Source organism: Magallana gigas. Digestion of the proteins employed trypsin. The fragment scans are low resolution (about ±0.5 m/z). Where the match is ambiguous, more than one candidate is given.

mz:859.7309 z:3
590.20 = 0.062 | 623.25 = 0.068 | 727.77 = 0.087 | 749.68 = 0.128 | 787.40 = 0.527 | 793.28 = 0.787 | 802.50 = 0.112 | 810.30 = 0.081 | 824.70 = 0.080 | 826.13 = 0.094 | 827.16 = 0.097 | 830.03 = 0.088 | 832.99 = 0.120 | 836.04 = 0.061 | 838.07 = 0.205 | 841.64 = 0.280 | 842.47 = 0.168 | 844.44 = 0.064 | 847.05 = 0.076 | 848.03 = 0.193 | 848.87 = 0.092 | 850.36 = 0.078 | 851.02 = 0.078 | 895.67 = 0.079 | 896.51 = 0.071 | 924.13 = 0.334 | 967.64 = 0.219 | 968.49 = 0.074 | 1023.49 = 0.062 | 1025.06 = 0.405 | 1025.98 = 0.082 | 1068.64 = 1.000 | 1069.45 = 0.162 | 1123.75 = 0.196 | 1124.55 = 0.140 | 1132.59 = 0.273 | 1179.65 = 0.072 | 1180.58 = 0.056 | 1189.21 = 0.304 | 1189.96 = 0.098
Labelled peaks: 1179.65: y12; 802.50: y16(2+); 838.07: y17(2+); 895.67: y18(2+); 924.13: y19(2+); 967.64: y20(2+); 1025.06: y21(2+); 1068.64: y22(2+); 1132.59: y23(2+); 1189.21: y24(2+); 793.28: y24(3+); 826.13: y25(3+); 1123.75: b23(2+) or y23-18(2+); 1180.58: y12 13C
Best candidate: TVLQSDSGDAPLVDGASDSGDEEKGK
Certainty: 0.90
Other possibilities: none found
PTMs: none
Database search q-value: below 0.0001
Precursor neutral mass: 2576.171 Da
Order taken from the database: P11-D14, G15-K26